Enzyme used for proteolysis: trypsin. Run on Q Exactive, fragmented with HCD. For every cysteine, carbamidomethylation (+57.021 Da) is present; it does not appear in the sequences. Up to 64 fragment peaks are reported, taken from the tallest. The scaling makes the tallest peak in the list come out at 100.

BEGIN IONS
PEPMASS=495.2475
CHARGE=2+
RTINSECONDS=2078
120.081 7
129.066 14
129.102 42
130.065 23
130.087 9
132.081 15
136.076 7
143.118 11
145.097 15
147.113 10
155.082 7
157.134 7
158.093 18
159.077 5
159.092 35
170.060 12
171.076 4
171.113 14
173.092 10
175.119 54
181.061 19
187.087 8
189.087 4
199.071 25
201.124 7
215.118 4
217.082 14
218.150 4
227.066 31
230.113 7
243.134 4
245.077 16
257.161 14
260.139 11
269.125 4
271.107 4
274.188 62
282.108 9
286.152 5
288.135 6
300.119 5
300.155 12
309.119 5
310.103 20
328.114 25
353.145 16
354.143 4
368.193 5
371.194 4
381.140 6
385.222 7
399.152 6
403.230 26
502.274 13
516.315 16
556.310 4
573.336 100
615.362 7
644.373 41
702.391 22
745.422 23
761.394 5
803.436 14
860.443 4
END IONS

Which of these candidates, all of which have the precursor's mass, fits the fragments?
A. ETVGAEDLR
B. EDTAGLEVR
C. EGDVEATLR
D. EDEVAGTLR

The answer is B.

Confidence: 99%
Interpreted peaks: 129.066: AG internal; 143.118: GL-CO internal; 145.097: TA-CO internal; 155.082: TA-H2O internal; 158.093: y1-NH3; 171.113: GL internal; 173.092: TA internal; 175.119: y1; 217.082: a2; 227.066: b2-H2O; 230.113: TAG internal; 243.134: LE internal; 245.077: b2; 257.161: y2-NH3; 274.188: y2; 300.155: GLE internal; 328.114: b3-H2O; 371.194: AGLE internal; 385.222: y3-H2O; 399.152: b4-H2O; 403.230: y3; 516.315: y4; 556.310: y5-NH3; 573.336: y5; 644.373: y6; 745.422: y7; 860.443: y8